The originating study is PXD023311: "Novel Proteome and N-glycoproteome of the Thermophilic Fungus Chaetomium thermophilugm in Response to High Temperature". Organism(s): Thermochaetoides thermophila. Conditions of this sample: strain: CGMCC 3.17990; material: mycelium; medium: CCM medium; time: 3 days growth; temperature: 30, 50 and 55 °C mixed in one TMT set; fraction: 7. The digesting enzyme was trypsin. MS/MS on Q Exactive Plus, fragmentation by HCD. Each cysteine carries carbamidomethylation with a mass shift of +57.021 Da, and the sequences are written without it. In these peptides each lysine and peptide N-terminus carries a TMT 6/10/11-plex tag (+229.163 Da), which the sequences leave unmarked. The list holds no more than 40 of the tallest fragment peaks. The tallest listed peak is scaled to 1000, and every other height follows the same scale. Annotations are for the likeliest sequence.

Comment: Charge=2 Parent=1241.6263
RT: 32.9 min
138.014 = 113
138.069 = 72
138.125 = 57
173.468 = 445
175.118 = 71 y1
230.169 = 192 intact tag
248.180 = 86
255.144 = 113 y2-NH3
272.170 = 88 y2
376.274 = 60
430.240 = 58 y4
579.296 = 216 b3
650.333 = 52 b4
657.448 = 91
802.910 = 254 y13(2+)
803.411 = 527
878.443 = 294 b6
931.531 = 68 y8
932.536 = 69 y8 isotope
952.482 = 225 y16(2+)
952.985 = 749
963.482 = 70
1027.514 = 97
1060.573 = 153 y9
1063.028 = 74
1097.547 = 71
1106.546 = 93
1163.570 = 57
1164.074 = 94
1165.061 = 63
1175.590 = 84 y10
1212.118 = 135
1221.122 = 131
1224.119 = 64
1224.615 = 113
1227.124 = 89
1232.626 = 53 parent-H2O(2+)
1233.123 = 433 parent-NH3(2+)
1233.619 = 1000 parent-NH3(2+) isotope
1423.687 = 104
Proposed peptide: SFDALDSWRDEFLIQASPR (prob. 99%)
Elemental formula: C109[13C]4H169N28[15N]O34
Monoisotopic mass: 2481.2491 Da
Backbone bonds with an ion: 9 of 18
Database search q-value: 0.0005
Protein's organism: Chaetomium thermophilum
Measured neutral mass: 2481.238 Da
Stretches of unproven order: S1-D3, L5-D6, S7-R9, F12-Q15, A16-S17